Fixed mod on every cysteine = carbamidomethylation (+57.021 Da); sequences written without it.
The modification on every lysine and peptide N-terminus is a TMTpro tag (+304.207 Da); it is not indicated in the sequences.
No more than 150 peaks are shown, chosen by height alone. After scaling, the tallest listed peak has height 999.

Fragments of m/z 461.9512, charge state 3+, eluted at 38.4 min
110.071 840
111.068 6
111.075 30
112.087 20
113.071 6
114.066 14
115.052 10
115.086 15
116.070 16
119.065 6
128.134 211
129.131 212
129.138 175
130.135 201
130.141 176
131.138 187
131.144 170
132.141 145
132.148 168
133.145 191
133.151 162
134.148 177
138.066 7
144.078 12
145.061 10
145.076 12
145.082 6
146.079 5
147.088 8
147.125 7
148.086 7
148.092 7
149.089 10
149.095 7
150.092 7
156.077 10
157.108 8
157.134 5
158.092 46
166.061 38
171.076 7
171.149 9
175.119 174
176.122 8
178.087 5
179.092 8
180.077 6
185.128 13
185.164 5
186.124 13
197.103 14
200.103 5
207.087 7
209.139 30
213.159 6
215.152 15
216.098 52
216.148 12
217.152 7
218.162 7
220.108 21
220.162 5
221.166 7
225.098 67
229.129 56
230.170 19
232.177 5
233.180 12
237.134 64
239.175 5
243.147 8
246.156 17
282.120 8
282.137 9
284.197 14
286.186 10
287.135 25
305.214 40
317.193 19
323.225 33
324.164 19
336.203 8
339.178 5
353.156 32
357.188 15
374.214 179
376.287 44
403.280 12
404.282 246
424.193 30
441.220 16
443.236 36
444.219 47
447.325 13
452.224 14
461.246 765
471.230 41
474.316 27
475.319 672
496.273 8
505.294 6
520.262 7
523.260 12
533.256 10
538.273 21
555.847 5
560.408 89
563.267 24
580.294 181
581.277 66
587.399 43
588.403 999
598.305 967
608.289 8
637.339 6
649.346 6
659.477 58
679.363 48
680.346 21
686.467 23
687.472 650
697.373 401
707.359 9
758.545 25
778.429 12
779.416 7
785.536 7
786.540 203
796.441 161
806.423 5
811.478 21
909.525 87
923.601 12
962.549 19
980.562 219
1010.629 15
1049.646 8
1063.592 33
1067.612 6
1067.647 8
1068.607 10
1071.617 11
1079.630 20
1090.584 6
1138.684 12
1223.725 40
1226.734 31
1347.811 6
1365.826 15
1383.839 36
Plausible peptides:
#1 VALVVHSGAAR (0.99)
Formula: C55[13C]7H107N17[15N]2O16
Intensity explained: 84%
Cleavages seen: 10 of 10
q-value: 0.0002
Protein match: Syntaxin-4 (Stx4, Q08850)
Precursor neutral mass: 1382.832 Da
Stretches of unproven order: none
Peak annotations: 110.071 [imm(H)]; 111.075 [imm(H) isotope]; 112.087 [imm(R-NH3)]; 128.134 [tag reporter]; 129.131 [tag reporter]; 129.138 [tag reporter]; 130.135 [tag reporter]; 130.141 [tag reporter]; 131.138 [tag reporter]; 131.144 [tag reporter]; 132.141 [tag reporter]; 132.148 [tag reporter]; 133.145 [tag reporter]; 133.151 [tag reporter]; 134.148 [tag reporter]; 145.061 [int SG]; 157.108 [y1-H2O]; 157.134 [int AL-CO]; 158.092 [y1-NH3]; 175.119 [y1]; 176.122 [y1 isotope]; 185.128 [int AL]; 185.164 [int LV-CO]; 197.103 [int HS-CO]; 200.103 [int GAA]; 207.087 [int HS-H2O]; 209.139 [int VH-CO]; 213.159 [int LV]; 216.098 [int SGA]; 225.098 [int HS]; 229.129 [y2-NH3]; 237.134 [int VH]; 246.156 [y2]; 282.120 [int HSG]; 284.197 [int ALV]; 287.135 [int SGAA]; 305.214 [tag ion]; 317.193 [y3]; 324.164 [int VHS]; 336.203 [int VVH]; 353.156 [int HSGA]; 357.188 [y4-NH3]; 374.214 [y4]; 376.287 [a1]; 404.282 [b1]; 443.236 [y5-H2O]; 444.219 [y5-NH3]; 447.325 [a2]; 475.319 [b2]; 560.408 [a3]; 580.294 [y6-H2O]; 581.277 [y6-NH3]; 588.403 [b3]; 598.305 [y6]; 659.477 [a4]; 679.363 [y7-H2O]; 680.346 [y7-NH3]; 687.472 [b4]; 697.373 [y7]; 758.545 [a5]; 778.429 [y8-H2O]; 779.416 [y8-NH3]; 786.540 [b5]; 796.441 [y8]; 909.525 [y9]; 923.601 [b6]; 962.549 [y10-H2O]; 980.562 [y10]; 1010.629 [b7]; 1049.646 [b8-H2O]; 1067.647 [b8]; 1138.684 [b9]; 1383.839 [prec]

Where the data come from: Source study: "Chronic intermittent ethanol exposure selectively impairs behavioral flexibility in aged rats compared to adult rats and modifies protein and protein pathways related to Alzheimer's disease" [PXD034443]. The material is from Rattus norvegicus. enzyme=trypsin. MS/MS acquired on Q Exactive HF.